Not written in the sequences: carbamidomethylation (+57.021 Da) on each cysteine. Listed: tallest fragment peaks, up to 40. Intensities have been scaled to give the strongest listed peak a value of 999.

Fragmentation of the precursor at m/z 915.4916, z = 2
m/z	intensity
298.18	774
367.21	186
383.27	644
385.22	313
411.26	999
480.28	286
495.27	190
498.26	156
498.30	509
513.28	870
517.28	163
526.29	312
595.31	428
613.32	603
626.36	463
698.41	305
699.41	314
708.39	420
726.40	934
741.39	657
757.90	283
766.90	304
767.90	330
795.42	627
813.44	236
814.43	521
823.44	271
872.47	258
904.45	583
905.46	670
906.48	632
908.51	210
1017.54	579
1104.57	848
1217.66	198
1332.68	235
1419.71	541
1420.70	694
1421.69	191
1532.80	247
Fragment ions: b3 = 298.18, y3-H2O = 367.21, a4 = 383.27, y3 = 385.22, b4 = 411.26, b5-H2O = 480.28, y4-H2O = 495.27, b5 = 498.30, y4 = 513.28, int. PLISD = 526.29, b6-H2O = 595.31, b6 = 613.32, y5 = 626.36, a7 = 698.41, b7-H2O = 708.39, b7 = 726.40, y6 = 741.39, y13-H2O++ = 757.90, y13++ = 766.90, b8-H2O = 795.42, b8 = 813.44, y14-H2O++ = 814.43, y14++ = 823.44, y7 = 904.45, y7 13C = 905.46, prec-H2O++ = 906.48, b9-H2O = 908.51, y8 = 1017.54, y9 = 1104.57, y10 = 1217.66, y11 = 1332.68, y12 = 1419.71, y12 13C = 1420.70, y13 = 1532.80
Call: SPLISDLSLYDIQHTK
ID confidence: 0.99
Mods: none
Molecular formula: C82H132N20O27
Precursor mass error: +6.3 ppm
Matched intensity: 92%
Bonds covered: 12 of 15
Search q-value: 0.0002
Neutral mass: 1828.969 Da
Termini: one end was not made by the enzyme
Order not fixed by the main ion series: S1-P2, H14-K16

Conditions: Organism(s): Adineta vaga. Sample conditions: material: whole animal soluble protein extract. Proteins were subjected to digestion with trypsin. Spectra were acquired on timsTOF Pro.